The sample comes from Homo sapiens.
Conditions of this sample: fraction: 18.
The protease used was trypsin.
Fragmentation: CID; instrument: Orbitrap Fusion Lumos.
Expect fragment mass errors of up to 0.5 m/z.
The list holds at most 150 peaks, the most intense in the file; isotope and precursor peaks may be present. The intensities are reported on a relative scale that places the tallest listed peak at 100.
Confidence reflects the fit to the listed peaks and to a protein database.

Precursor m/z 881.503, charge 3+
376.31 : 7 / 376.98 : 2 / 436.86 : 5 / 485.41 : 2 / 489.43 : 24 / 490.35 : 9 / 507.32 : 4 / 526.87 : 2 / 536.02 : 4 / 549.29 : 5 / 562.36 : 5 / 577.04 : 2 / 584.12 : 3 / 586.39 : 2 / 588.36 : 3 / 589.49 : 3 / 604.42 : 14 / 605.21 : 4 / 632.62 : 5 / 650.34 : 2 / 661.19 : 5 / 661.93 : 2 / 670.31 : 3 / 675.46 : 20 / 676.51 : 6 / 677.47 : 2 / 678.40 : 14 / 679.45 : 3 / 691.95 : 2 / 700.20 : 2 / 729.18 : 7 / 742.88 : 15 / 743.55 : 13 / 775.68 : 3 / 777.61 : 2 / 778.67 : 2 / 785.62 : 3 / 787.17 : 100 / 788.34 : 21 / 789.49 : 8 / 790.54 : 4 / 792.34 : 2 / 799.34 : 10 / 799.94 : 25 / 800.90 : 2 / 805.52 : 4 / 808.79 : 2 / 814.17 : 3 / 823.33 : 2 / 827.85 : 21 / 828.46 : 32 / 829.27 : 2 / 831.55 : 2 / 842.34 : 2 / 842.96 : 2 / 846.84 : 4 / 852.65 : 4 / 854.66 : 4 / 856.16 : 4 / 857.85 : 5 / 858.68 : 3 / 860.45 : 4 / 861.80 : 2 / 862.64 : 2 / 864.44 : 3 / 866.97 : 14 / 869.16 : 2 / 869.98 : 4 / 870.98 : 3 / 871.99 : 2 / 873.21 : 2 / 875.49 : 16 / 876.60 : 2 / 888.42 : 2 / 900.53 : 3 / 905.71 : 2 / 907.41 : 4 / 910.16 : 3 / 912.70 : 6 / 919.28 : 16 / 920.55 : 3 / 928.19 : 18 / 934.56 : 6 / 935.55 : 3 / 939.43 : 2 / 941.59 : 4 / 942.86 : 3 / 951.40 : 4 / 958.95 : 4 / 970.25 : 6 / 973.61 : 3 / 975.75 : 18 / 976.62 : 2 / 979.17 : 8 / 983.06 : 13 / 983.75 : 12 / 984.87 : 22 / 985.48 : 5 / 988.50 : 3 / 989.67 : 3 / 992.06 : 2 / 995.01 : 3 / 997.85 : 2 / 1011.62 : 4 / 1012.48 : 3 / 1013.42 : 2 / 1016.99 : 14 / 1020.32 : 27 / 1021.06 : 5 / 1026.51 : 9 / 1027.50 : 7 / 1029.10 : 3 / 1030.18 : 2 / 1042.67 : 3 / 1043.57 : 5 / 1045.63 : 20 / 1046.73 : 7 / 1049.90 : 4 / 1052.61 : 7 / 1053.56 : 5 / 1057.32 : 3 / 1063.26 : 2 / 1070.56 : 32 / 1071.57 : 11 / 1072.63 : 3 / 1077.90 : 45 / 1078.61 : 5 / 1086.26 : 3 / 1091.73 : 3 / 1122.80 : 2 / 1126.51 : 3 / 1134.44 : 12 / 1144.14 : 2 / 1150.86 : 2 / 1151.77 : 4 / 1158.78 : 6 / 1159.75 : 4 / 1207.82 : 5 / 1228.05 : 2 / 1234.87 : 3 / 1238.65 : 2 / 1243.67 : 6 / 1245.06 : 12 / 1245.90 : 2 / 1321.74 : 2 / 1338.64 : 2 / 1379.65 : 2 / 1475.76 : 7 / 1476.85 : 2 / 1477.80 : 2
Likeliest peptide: [+229.1629]-YREPPPTPPGYLGISLADLK[+229.1629]
Confidence: near certain
Could also be: none in contention
Modifications: a TMT 6/10/11-plex tag on the N-terminus and a TMT 6/10/11-plex tag on K20 | Formula: C118[13C]8H198N26[15N]2O33 | Theoretical neutral mass: 2641.4885 Da
Labelled peaks:
mz,ion
376.31,y1
489.43,y2
604.42,y3
675.46,y4
1045.63,y8
1158.78,y9
787.17,y13²⁺
934.56,y16²⁺
983.06,y17²⁺
549.29,b2
678.40,b3
1070.56,b7
742.88,b11²⁺
799.34,b12²⁺
827.85,b13²⁺
928.19,b15²⁺
984.87,b16²⁺
1020.32,b17²⁺
1077.90,b18²⁺
1134.44,b19²⁺
586.39,y3-H2O
1052.61,b7-H2O
919.28,b15-H2O²⁺
975.75,b16-H2O²⁺
650.34,a3
875.49,y6 or b14-H2O²⁺
490.35,y2 iso1
676.51,y4 iso1
679.45,b3 iso1
1046.73,y8 iso1
1071.57,b7 iso1
1159.75,y9 iso1